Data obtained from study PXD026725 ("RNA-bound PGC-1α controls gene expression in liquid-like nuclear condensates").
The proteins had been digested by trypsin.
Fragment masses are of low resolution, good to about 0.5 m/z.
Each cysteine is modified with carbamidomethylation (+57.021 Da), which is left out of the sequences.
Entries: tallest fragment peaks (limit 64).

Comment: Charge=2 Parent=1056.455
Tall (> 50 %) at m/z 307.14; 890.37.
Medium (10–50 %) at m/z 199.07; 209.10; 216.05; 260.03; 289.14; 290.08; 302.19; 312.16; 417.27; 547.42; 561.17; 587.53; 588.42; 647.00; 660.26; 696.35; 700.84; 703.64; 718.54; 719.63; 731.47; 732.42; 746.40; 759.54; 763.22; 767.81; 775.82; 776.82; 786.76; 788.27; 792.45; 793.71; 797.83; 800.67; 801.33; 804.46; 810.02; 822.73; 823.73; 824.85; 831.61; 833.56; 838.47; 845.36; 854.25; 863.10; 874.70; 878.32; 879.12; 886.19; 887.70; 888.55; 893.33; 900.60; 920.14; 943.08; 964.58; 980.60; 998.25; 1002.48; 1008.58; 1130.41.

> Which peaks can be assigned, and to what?
y2: 307.14
b8: 890.37
y2-H2O: 289.14
b15++: 804.46
b3-H2O: 312.16
b4: 417.27
b11-H2O: 1130.41
b6: 660.26
y8: 964.58
b2-H2O: 199.07
a3: 302.19

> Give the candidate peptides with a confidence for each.
* DTLSKDDDGNSKESDVVCQ	99%

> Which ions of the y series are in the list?
y2 and y8.

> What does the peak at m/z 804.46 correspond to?
The signal at m/z 804.46 corresponds to b15++, namely the first 15 residues (DTLSKDDDGNSKESD), charge 2+.

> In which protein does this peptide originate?
Translation initiation factor IF-3, mitochondrial (Mtif3, Q9CZD5), residues 258 to 276.